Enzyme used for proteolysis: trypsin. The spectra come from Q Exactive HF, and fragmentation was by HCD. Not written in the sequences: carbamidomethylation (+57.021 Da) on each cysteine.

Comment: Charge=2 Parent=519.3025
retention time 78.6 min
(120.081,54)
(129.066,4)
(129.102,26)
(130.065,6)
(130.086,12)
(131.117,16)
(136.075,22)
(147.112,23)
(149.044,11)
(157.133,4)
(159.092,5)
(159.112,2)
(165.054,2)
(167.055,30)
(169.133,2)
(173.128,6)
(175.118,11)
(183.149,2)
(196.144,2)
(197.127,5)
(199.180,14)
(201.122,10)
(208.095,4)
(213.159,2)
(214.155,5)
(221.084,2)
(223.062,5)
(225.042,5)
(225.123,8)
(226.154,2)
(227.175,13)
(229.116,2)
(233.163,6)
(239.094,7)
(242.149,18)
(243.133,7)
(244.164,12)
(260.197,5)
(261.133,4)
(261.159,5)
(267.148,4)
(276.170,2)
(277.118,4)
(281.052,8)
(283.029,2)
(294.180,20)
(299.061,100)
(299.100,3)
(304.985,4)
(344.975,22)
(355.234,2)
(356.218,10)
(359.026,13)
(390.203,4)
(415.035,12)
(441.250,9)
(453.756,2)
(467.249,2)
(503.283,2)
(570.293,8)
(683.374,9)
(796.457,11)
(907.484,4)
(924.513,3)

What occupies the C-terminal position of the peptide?
It is lysine (K).

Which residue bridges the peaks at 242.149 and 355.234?
The difference is 113.085, which corresponds to leucine or isoleucine (L/I), residue mass 113.084.

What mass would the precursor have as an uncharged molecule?
1036.590 Da, calculated as (m/z − 1.00728) × 2.

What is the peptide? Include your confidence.
IQIIEFFK
Estimated probability: 99%

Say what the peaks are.
120.081 [F immonium], 129.102 [y1-H2O], 147.112 [y1], 294.180 [y2], 242.149 [b2], 130.086 [y1-NH3], 796.457 [y6], 356.218 [internal-IIE], 441.250 [y3], 683.374 [y5], 225.123 [b2-NH3], 570.293 [y4], 214.155 [a2], 907.484 [y7-NH3], 390.203 [internal-IEF], 924.513 [y7], 276.170 [y2-H2O], 453.756 [y7-H2O++], 503.283 [internal-IIEF], 355.234 [b3]

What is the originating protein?
Stimulated by retinoic acid gene 8 protein (Stra8, P70278), residues 353 to 360.